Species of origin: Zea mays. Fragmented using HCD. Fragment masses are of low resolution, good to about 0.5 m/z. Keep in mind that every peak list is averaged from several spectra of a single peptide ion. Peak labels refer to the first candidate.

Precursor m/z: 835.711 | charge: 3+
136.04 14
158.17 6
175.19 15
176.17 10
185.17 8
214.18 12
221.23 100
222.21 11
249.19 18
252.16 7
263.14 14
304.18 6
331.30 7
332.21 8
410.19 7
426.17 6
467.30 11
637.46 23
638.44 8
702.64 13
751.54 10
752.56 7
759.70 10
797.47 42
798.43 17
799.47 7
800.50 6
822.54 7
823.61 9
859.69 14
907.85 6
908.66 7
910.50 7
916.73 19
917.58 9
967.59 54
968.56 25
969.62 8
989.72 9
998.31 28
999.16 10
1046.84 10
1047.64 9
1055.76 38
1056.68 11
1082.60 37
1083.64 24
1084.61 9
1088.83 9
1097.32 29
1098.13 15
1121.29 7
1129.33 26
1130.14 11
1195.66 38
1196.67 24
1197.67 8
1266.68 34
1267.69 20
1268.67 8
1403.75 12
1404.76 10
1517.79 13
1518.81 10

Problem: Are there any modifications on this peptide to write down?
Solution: Yes (oxidation on M3 and carbamidomethylation on C16).

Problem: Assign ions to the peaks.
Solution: 175.19 [y1 +R], 304.18 [y2 +E], 467.30 [y3 +Y], 637.46 [y5 +GL], 797.47 [y6 +C(+57.02)], 910.50 [y7 +I], 967.59 [y8 +G], 1082.60 [y9 +D], 1195.66 [y10 +L], 1266.68 [y11 +A], 1403.75 [y12 +H], 702.64 [y12^2], 1517.79 [y13 +N], 759.70 [y13^2], 859.69 [y15^2 +SI], 916.73 [y16^2 +N], 998.31 [y17^2 +Y], 1055.76 [y18^2 +D], 1129.33 [y19^2 +M(+15.99)], 249.19 [b2 +TF], 158.17 [y1-NH3], 221.23 [a2], 136.04 [Y immonium], 638.44 [y5 isotope], 968.56 [y8 isotope], 1083.64 [y9 isotope], 1196.67 [y10 isotope], 1267.69 [y11 isotope], 1404.76 [y12 isotope], 1518.81 [y13 isotope]

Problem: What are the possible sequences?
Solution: {"TFM(+15.99)DYNSINHALDGIC(+57.02)GLYER": "99%"}

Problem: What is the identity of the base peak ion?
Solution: The ion observed at m/z 221.23 is a2. It represents the first 2 residues (TF), charge 1+, minus CO.

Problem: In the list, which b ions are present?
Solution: b2.